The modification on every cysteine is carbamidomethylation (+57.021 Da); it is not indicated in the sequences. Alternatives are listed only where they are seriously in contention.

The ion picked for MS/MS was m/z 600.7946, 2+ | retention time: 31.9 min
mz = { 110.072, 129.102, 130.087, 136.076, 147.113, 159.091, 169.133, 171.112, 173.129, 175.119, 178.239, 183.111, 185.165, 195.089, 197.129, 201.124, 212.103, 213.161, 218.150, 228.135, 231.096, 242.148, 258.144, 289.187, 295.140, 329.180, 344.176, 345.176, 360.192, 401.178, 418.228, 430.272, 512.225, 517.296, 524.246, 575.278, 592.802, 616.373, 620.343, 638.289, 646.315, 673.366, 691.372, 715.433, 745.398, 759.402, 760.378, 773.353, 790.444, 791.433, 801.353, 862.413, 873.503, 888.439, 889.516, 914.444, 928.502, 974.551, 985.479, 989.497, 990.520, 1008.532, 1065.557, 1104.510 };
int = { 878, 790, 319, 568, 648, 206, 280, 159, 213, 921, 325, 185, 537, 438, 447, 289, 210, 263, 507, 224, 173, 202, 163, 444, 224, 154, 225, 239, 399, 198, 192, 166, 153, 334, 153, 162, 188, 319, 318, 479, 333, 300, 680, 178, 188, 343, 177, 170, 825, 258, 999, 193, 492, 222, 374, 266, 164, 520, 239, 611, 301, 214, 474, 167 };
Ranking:
1) (-17.03)-QRQDMELAAR [0.60]
Annotation:
- 175.119: y1
- 430.272: y4
Likely interfering peptide: VLTELAEQGNK (2+), giving y1 147.113, b2 213.161, y5 575.278, y6 646.315, y7 759.402, y8 888.439

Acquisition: Sample from Moorella thermoacetica ATCC 39073. Experimental condition: strain: ATCC 39073. The protein sample was treated with trypsin for digestion. Note that the data were acquired on Orbitrap Fusion Lumos with HCD fragmentation.